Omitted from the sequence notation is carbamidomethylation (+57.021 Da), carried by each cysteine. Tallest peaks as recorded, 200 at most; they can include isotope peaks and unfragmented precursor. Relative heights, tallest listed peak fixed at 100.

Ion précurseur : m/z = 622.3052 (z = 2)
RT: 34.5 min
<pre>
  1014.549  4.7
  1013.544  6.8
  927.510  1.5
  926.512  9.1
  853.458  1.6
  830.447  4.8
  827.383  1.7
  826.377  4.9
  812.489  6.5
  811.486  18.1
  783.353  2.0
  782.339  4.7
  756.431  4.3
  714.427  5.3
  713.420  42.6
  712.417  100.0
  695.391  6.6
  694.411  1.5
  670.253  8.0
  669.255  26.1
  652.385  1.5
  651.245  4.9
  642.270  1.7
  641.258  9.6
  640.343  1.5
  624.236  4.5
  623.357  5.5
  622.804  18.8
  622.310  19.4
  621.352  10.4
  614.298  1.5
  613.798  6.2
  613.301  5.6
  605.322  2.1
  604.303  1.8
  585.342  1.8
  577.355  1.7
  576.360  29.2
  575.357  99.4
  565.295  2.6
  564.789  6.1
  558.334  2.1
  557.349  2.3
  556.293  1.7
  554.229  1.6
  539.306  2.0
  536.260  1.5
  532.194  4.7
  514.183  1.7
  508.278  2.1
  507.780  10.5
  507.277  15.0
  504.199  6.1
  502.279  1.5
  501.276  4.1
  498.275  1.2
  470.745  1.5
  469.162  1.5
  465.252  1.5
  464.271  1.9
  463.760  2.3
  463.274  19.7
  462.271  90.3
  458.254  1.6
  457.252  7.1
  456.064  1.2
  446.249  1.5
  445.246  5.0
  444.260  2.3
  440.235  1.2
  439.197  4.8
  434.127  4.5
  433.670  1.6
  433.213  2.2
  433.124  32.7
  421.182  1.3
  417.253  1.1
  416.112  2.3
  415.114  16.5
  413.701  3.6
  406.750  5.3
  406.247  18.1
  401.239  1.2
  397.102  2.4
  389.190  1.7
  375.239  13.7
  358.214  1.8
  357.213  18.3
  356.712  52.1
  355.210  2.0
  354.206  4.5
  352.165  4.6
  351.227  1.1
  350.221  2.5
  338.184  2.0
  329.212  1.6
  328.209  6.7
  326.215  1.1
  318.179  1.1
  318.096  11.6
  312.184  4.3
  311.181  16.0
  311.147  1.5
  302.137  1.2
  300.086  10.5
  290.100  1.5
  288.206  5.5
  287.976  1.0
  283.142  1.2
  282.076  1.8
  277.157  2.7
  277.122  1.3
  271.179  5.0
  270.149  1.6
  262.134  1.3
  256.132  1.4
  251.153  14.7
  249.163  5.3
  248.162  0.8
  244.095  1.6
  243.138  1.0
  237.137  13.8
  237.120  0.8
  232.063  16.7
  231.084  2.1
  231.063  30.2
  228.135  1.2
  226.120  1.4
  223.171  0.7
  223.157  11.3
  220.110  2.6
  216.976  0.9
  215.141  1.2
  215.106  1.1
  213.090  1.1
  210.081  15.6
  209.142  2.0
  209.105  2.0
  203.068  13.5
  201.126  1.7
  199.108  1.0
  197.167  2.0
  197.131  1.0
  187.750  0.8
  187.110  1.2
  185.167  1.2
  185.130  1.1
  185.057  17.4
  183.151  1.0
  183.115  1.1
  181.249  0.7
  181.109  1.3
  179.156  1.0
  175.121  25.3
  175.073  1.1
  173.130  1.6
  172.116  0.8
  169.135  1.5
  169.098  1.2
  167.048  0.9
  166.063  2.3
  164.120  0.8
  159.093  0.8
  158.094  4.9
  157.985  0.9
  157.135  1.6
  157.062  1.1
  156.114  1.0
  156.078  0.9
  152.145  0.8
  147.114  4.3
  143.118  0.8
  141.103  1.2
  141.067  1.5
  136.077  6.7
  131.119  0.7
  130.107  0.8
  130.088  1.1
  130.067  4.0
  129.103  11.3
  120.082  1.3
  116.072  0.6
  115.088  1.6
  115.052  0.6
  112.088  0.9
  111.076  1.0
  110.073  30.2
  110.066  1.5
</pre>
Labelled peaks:
* 712.417 = y(6)
* 575.357 = y(5)
* 462.271 = y(4)
* 356.712 = y(6)^2
* 713.420 = y(6)+i
* 433.124 = b(4)
* 110.073 = immonium H
* 231.063 = b(2)
* 576.360 = y(5)+i
* 669.255 = b(6)
* 175.121 = y(1)
* 463.274 = y(4)+i
* 622.310 = prec^2
* 357.213 = y(6)^2+i
* 406.247 = y(7)^2
* 811.486 = y(7)
* 415.114 = b(4)-H2O
* 507.277 = y(9)^2
* 251.153 = int HI
* 237.137 = int VH
* 375.239 = y(3)
* 203.068 = a(2)
* 318.096 = b(3)
* 223.157 = int HI-CO
* 300.086 = b(3)-H2O
* 507.780 = y(9)^2+i
* 641.258 = a(6)
* 926.512 = y(8)
* 670.253 = b(6)+i
* 1013.544 = y(9)
* 695.391 = y(6)-NH3
* 812.489 = y(7)+i
* 613.798 = prec-NH3^2
* 564.789 = y(10)^2
* 504.199 = a(5)
* 613.301 = prec-H2O^2
* 288.206 = y(2)
* 406.750 = y(7)^2+i
* 714.427 = y(6)+2i
* 271.179 = y(2)-NH3
* 445.246 = y(4)-NH3
* 158.094 = y(1)-NH3
* 651.245 = b(6)-H2O
* 439.197 = int SDVH
* 532.194 = b(5)
* 782.339 = b(7)
* 1014.549 = y(9)+i
* 352.165 = int DVH
* 434.127 = b(4)+i
* 565.295 = y(10)^2+i
* 350.221 = int VHI
* 444.260 = y(4)-H2O
* 463.760 = y(8)^2
* 557.349 = y(5)-H2O
* 558.334 = y(5)-NH3
* 508.278 = y(9)^2+2i
* 338.184 = int HIS
* 209.142 = int VH-CO
* 201.126 = int IS
* 514.183 = b(5)-H2O
* 173.130 = int IS-CO
* 446.249 = y(4)-NH3+i
* 614.298 = prec-NH3^2+i
* 694.411 = y(6)-H2O
* 927.510 = y(8)+i
* 465.252 = int DVHI
* 290.100 = a(3)
* 498.275 = y(9)-H2O^2
* 187.110 = int DV-CO
* 302.137 = int SDV
* 351.227 = int VHI+i
* 157.062 = int SS-H2O
* 175.073 = int SS
* 215.106 = int DV
* 183.115 = int IS-H2O
* 111.076 = immonium H+i
* 112.088 = immonium R-NH3
Candidate: DDSDVHISSLR (99%)
Mods: none; Formula: C50H82N16O21; Monoisotopic mass: 1242.5840 Da; Matched intensity: 76%; Protein's organism: Homo sapiens; Order not shown by the fragments: none

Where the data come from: Organism: Homo sapiens. The technique used to fragment the peptides was HCD.